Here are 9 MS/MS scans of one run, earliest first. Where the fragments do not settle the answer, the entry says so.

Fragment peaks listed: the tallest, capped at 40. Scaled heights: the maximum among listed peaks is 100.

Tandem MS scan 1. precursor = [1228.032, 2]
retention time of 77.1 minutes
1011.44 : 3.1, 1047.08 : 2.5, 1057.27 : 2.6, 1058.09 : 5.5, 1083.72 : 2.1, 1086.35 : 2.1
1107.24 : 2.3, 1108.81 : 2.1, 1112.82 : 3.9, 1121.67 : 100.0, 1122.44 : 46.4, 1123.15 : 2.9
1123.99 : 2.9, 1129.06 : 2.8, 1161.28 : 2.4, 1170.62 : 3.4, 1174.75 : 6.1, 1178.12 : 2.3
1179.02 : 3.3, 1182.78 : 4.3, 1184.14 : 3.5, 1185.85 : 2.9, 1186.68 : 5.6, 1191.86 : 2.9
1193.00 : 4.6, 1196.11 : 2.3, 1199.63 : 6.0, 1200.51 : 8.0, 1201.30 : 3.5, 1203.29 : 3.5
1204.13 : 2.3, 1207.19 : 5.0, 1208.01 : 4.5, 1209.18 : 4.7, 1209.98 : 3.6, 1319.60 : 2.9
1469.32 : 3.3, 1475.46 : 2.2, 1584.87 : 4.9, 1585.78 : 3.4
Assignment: no reliable match
Observed mass: 2454.049 Da

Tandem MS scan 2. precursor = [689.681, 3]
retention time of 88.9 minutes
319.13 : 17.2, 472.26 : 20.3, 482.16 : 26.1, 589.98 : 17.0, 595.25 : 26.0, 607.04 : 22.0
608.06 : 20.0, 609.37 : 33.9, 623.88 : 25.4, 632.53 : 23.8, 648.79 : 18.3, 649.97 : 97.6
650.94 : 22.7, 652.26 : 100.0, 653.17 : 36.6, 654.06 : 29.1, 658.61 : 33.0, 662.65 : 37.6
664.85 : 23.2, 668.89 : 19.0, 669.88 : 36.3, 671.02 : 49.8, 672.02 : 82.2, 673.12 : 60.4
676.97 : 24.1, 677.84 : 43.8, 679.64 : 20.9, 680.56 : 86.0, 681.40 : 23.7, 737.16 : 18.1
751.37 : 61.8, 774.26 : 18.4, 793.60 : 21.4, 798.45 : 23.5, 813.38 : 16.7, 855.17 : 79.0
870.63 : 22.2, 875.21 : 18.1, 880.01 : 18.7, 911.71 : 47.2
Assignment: NMIIMPEMIGSVVGIYN[+0.9840]GK (0.85)
Formula: C91H151N21O27S3
Intensity explained: 46%
Observed mass: 2066.021 Da
Marked peaks:
319.13,y3
472.26,b4
482.16,y4
595.25,y5
609.37,b11++
649.97,b12-H2O++
652.26,y6
653.17,y6 isotope
658.61,b12++
737.16,b14++
751.37,y7
793.60,b15++
798.45,y15++
855.17,y16++
875.21,b16++
911.71,y17++

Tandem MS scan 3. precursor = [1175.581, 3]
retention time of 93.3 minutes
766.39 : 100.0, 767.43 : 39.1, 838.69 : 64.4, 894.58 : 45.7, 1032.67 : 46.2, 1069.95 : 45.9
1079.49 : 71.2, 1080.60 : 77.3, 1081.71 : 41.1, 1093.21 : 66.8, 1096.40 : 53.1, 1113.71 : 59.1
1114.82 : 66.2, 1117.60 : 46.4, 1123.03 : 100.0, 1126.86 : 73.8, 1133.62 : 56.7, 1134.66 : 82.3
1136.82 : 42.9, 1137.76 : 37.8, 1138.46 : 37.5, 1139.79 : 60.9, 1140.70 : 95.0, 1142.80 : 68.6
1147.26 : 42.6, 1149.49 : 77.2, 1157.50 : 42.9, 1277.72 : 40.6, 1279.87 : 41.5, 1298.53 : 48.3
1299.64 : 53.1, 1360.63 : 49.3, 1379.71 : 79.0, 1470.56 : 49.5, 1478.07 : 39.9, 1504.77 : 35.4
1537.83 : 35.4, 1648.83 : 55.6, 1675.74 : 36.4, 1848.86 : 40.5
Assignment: TQPGSLPFDEILYC[+57.0215]NIGNPQSLGQQPVTFFR selected as M+1 (0.90)
Formula: C159H239N41O48S
Intensity explained: 38%
Observed mass: 3523.721 Da (M+1 peak)
Marked peaks:
766.39,y6
767.43,y6 isotope
838.69,y15++
894.58,y7
1079.49,y9
1113.71,y19++
1123.03,b20++
1279.87,y11
1298.53,b12
1379.71,b25++
1470.56,y25++
1478.07,b27++
1504.77,y13
1675.74,y15 or b30++
1848.86,b16

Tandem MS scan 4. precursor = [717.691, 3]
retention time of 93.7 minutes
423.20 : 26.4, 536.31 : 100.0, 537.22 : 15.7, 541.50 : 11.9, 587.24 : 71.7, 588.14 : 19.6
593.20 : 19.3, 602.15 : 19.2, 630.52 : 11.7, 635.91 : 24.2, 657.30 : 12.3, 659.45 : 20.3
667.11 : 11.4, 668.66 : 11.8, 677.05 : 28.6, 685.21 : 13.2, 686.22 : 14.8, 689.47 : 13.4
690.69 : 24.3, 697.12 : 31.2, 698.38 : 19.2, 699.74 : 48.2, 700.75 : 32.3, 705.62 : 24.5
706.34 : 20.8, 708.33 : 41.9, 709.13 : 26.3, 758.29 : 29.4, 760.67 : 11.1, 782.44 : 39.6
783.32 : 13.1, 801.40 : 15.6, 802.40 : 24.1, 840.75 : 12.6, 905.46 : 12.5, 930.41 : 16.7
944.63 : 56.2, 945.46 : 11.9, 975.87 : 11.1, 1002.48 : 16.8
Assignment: VYPLDAVFDSLEDVPEDVK selected as M+1 (0.99)
Formula: C98H148N20O34
Intensity explained: 29%
Observed mass: 2150.051 Da (M+1 peak)
Marked peaks:
587.24,y5
659.45,b6
686.22,y6
697.12,y12++
758.29,b7
801.40,y7
905.46,b8
930.41,y8
944.63,y17++
1002.48,b18++ or b9-H2O

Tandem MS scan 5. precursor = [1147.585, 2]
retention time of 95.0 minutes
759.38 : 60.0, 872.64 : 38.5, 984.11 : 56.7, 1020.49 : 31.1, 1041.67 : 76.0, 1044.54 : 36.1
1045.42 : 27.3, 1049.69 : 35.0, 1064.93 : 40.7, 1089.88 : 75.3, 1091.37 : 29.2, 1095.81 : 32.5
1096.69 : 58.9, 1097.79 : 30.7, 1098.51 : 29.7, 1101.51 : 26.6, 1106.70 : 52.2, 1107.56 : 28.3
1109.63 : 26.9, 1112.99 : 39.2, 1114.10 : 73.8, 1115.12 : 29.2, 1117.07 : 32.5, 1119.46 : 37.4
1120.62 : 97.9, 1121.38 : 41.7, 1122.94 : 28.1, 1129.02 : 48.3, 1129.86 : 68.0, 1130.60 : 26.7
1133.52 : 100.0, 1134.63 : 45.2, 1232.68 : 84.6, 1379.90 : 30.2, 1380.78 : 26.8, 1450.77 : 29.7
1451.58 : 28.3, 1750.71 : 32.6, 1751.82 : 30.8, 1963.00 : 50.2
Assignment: LVDTN[+0.9840]GAGDAFVGGFLSQLVQGK (0.70)
Observed mass: 2293.155 Da
Marked peaks:
759.38,y7
872.64,y8
984.11,y20++
1041.67,y21++
1091.37,y22++
1133.52,y11
1134.63,y11 isotope
1232.68,y12
1379.90,y13
1380.78,y13 isotope
1450.77,y14
1451.58,y14 isotope
1750.71,y18 or b18
1963.00,b20

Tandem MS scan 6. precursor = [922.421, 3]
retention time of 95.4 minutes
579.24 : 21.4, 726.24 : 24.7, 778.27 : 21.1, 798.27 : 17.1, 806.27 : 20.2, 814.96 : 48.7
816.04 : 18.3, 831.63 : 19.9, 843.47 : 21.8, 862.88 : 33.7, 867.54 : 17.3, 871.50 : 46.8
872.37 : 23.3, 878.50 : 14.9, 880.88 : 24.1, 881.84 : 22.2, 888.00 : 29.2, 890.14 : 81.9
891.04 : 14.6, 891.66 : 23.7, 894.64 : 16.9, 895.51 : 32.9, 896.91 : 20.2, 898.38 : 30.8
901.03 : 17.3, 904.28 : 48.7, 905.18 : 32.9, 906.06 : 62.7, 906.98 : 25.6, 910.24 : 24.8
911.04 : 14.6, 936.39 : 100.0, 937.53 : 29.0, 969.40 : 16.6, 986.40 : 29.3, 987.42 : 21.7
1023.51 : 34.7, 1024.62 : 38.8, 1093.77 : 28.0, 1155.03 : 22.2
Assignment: YLMEFNSTPGDLMELSPLFSDDSR selected as M+1 (0.90)
Formula: C121H182N28O42S2
Intensity explained: 47%
Observed mass: 2764.241 Da (M+1 peak)
Marked peaks:
579.24,y5
726.24,y6
798.27,b6
814.96,b14++
871.50,b15++
890.14,y16++
906.06,b16-H2O++
936.39,y8
937.53,y8 isotope
969.40,b8-NH3
986.40,b8
987.42,b8 isotope
1023.51,y9
1093.77,b19++

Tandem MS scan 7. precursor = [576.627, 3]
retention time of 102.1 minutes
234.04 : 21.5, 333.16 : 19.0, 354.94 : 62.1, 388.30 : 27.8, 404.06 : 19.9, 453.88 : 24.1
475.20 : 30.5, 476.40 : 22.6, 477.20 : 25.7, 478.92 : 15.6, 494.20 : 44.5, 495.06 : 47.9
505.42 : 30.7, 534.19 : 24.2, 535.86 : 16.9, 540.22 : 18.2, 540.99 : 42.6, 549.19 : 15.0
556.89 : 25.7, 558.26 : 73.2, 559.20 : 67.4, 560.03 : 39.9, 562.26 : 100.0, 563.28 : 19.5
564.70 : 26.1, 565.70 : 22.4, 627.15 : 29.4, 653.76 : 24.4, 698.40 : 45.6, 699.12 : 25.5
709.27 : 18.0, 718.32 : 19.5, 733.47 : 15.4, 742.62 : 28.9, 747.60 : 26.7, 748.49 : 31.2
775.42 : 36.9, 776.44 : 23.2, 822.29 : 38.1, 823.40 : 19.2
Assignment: N[+0.9840]FAIDFLMGGVSAAVSK (0.50) or N[+0.9840]FALDFLMGGVSAAVSK (0.50)
Leucine and isoleucine cannot be told apart here.
Observed mass: 1726.859 Da
Marked peaks (top candidate):
234.04,y2
333.16,y3
388.30,y9++
404.06,y4
453.88,y10++
475.20,y5
477.20,b8++
534.19,b10++ or a5
562.26,y6
563.28,y6 isotope
627.15,b12++
653.76,b13-H2O++
709.27,b6
718.32,y8
733.47,y15++
775.42,y9
776.44,y9 isotope
822.29,b7
823.40,b7 isotope

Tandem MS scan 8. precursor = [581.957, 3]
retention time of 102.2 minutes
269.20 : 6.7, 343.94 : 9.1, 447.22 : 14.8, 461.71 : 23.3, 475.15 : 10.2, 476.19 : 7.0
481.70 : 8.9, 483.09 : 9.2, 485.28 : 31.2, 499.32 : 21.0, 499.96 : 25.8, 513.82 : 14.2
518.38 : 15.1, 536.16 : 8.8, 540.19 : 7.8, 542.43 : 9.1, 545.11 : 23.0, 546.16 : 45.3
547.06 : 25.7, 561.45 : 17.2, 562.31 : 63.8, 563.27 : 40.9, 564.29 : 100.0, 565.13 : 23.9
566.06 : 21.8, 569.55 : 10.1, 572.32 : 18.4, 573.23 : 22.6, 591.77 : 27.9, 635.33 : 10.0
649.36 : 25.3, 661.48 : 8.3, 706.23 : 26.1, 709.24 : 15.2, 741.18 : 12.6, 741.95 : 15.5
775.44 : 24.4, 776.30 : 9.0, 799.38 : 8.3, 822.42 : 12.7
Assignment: N[+0.9840]FAIDFLM[+15.9949]GGVSAAVSK (0.45) or N[+0.9840]FALDFLM[+15.9949]GGVSAAVSK (0.45)
Leucine and isoleucine cannot be told apart here.
Observed mass: 1742.849 Da
Marked peaks (top candidate):
447.22,b4
461.71,y10++
475.15,y5
485.28,b8++
513.82,b9++
518.38,y11++
542.43,b10++
562.31,y6
591.77,y12++ or b11++
635.33,b12++
649.36,y13++
661.48,y7
706.23,b14++ or y14++
709.24,b6
775.44,y9
776.30,y9 isotope
799.38,b16++
822.42,b7

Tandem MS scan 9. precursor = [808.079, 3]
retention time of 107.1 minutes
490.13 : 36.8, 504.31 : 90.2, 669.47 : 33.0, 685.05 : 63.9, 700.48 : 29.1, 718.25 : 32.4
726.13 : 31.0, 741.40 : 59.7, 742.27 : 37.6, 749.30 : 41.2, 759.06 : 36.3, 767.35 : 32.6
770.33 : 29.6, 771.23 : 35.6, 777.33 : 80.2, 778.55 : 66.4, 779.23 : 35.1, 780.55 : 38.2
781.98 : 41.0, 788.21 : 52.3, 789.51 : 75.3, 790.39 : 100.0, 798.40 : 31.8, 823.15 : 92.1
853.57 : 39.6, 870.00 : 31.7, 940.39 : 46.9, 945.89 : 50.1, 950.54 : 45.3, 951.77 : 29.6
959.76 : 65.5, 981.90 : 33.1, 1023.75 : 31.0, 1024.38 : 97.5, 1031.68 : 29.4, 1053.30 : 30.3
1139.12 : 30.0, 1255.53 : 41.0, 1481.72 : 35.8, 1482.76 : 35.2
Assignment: DPDPVVFLENELLYGESFPIK selected as M+1 (0.90)
Formula: C114H169N23O35
Intensity explained: 37%
Observed mass: 2421.215 Da (M+1 peak)
Marked peaks:
504.31,y4
685.05,b12++
741.40,b13++
770.33,b7
777.33,y7
823.15,b14++
940.39,y8
950.54,b17-H2O++
959.76,b17++
1255.53,b11
1481.72,b13
1482.76,b13 isotope

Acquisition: The digest was prepared with trypsin. The fragments were produced by CID. MS2 resolution: low (0.5 m/z tolerance).